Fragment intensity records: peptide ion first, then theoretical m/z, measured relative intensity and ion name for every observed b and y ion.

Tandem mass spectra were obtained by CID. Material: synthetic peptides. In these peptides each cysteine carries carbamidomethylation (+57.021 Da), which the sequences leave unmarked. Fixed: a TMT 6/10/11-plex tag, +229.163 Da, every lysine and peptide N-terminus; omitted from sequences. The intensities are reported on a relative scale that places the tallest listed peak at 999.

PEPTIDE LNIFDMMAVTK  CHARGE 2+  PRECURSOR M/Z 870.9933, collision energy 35
343.254=140 [b1]
376.276=190 [y1]
457.297=310 [b2]
477.323=380 [y2]
570.381=250 [b3]
576.392=220 [y3]
647.429=260 [y4]
717.450=170 [b4]
778.469=190 [y5]
832.477=999 [b5]
909.510=779 [y6]
963.517=190 [b6]
1024.537=200 [y7]
1094.558=190 [b7]
1165.595=240 [b8]
1171.605=370 [y8]
1264.663=220 [b9]
1284.689=90 [y9]
1365.711=90 [b10]
1398.732=210 [y10]

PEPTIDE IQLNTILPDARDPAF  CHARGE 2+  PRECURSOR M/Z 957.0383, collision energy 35
334.176=10 [y3]
343.254=140 [b1]
471.313=100 [b2]
584.397=60 [b3]
605.304=10 [y5]
676.341=899 [y6]
698.440=90 [b4]
732.940=50 [b11++]
790.454=999 [b12++]
791.368=190 [y7]
799.488=150 [b5]
838.980=20 [b13++]
874.499=90 [b14++]
888.421=210 [y8]
912.572=250 [b6]
1001.505=110 [y9]
1025.656=410 [b7]
1114.589=50 [y10]
1122.708=10 [b8]
1215.637=40 [y11]
1237.735=529 [b9]
1308.772=20 [b10]
1329.680=60 [y12]
1442.764=40 [y13]
1570.822=50 [y14]

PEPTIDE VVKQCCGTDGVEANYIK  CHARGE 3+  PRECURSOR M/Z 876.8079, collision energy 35
329.239=44 [b1]
376.276=176 [y1]
393.286=15 [b3++]
428.307=29 [b2]
457.315=29 [b4++]
489.360=132 [y2]
537.331=44 [b5++]
617.346=73 [b6++]
645.857=59 [b7++]
652.423=118 [y3]
696.381=103 [b8++]
753.894=999 [b9++]
766.466=162 [y4]
782.405=294 [b10++]
785.565=44 [b3]
831.939=250 [b11++]
837.503=206 [y5]
858.400=73 [y13++]
896.460=323 [b12++]
913.624=29 [b4]
922.429=29 [y14++]
931.979=191 [b13++]
966.546=191 [y6]
989.000=264 [b14++]
1065.614=29 [y7]
1070.532=220 [b15++]
1101.058=88 [y15++]
1122.636=426 [y8]
1127.074=73 [b16++]
1150.593=132 [y16++]
1237.663=220 [y9]
1395.732=29 [y11]
1506.781=29 [b9]